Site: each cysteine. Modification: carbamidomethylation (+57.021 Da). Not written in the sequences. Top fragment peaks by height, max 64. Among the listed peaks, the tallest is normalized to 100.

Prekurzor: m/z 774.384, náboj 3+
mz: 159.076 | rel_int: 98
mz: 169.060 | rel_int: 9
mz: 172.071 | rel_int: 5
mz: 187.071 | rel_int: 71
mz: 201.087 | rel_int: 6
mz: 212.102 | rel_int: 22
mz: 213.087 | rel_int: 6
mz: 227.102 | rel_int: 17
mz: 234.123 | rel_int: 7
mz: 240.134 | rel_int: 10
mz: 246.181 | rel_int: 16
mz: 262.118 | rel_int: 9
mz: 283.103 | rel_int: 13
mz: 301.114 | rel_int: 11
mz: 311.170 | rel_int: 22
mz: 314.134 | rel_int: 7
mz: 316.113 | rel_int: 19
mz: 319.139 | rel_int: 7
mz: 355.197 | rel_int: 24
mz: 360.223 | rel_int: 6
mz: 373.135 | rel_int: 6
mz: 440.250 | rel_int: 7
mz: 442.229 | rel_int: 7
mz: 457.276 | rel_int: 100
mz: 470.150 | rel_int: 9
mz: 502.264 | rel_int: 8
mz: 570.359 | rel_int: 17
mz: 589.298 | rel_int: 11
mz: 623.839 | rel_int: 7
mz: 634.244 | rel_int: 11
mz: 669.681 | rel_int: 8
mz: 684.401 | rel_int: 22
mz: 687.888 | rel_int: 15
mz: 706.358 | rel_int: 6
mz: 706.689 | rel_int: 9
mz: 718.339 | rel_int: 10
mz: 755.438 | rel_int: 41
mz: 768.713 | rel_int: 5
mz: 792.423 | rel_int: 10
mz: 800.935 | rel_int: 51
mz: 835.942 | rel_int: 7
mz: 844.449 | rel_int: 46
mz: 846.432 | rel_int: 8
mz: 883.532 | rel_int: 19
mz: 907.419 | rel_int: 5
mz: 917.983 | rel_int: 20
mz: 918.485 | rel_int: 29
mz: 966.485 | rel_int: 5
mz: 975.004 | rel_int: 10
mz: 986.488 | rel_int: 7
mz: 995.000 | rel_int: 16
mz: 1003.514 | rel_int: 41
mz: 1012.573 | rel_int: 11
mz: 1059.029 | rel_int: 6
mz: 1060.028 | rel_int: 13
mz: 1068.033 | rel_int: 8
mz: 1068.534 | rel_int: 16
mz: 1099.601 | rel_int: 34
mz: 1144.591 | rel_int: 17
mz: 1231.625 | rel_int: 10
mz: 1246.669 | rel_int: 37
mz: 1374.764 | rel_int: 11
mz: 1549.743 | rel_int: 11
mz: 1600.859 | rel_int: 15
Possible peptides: {"DAEGNFSPEKFSEKANLPNVK": "secure"}
Modified residues: none | Chemical formula: C102H157N27O35 | Source protein: Ferredoxin-dependent glutamate synthase (Fjoh_2409, A5FH79) | Location: 213-233 | Protein's organism: Flavobacterium johnsoniae | Stretches of unproven order: D1-A2, P8-E9, V20-K21
Fragment ions:
mz: 159.076 | rel_int: 98 | id: a2
mz: 169.060 | rel_int: 9 | id: b2-H2O
mz: 172.071 | rel_int: 5 | id: internal GN
mz: 187.071 | rel_int: 71 | id: b2
mz: 201.087 | rel_int: 6 | id: internal AE
mz: 212.102 | rel_int: 22 | id: internal PN
mz: 213.087 | rel_int: 6 | id: none
mz: 227.102 | rel_int: 17 | id: internal PE
mz: 234.123 | rel_int: 7 | id: internal NF-CO
mz: 240.134 | rel_int: 10 | id: none
mz: 246.181 | rel_int: 16 | id: y2
mz: 262.118 | rel_int: 9 | id: internal NF
mz: 283.103 | rel_int: 13 | id: internal EGN-H2O
mz: 301.114 | rel_int: 11 | id: internal EGN
mz: 311.170 | rel_int: 22 | id: internal PNV
mz: 314.134 | rel_int: 7 | id: internal SPE
mz: 316.113 | rel_int: 19 | id: b3
mz: 319.139 | rel_int: 7 | id: internal GNF
mz: 355.197 | rel_int: 24 | id: internal PEK
mz: 360.223 | rel_int: 6 | id: y3
mz: 373.135 | rel_int: 6 | id: b4
mz: 440.250 | rel_int: 7 | id: y4-NH3
mz: 442.229 | rel_int: 7 | id: internal SPEK
mz: 457.276 | rel_int: 100 | id: y4
mz: 470.150 | rel_int: 9 | id: b5-NH3
mz: 502.264 | rel_int: 8 | id: internal PEKF
mz: 570.359 | rel_int: 17 | id: y5
mz: 589.298 | rel_int: 11 | id: internal PEKFS
mz: 623.839 | rel_int: 7 | id: y11++
mz: 634.244 | rel_int: 11 | id: b6
mz: 669.681 | rel_int: 8 | id: none
mz: 684.401 | rel_int: 22 | id: y6
mz: 687.888 | rel_int: 15 | id: y12++
mz: 706.358 | rel_int: 6 | id: none
mz: 706.689 | rel_int: 9 | id: none
mz: 718.339 | rel_int: 10 | id: internal PEKFSE
mz: 755.438 | rel_int: 41 | id: y7
mz: 768.713 | rel_int: 5 | id: precursor-NH3+++
mz: 792.423 | rel_int: 10 | id: y14-NH3++
mz: 800.935 | rel_int: 51 | id: y14++
mz: 835.942 | rel_int: 7 | id: y15-NH3++
mz: 844.449 | rel_int: 46 | id: y15++
mz: 846.432 | rel_int: 8 | id: none
mz: 883.532 | rel_int: 19 | id: y8
mz: 907.419 | rel_int: 5 | id: none
mz: 917.983 | rel_int: 20 | id: y16++
mz: 918.485 | rel_int: 29 | id: y16++ isotope
mz: 966.485 | rel_int: 5 | id: y17-NH3++
mz: 975.004 | rel_int: 10 | id: y17++
mz: 986.488 | rel_int: 7 | id: none
mz: 995.000 | rel_int: 16 | id: y18-NH3++
mz: 1003.514 | rel_int: 41 | id: y18++
mz: 1012.573 | rel_int: 11 | id: y9
mz: 1059.029 | rel_int: 6 | id: y19-H2O++
mz: 1060.028 | rel_int: 13 | id: none
mz: 1068.033 | rel_int: 8 | id: y19++
mz: 1068.534 | rel_int: 16 | id: y19++ isotope
mz: 1099.601 | rel_int: 34 | id: y10
mz: 1144.591 | rel_int: 17 | id: none
mz: 1231.625 | rel_int: 10 | id: none
mz: 1246.669 | rel_int: 37 | id: y11
mz: 1374.764 | rel_int: 11 | id: y12
mz: 1549.743 | rel_int: 11 | id: none
mz: 1600.859 | rel_int: 15 | id: y14

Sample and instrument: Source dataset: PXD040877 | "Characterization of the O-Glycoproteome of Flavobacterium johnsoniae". Taxon: Flavobacterium johnsoniae UW101. Proteins were digested with trypsin. The instrument was Orbitrap Fusion Lumos.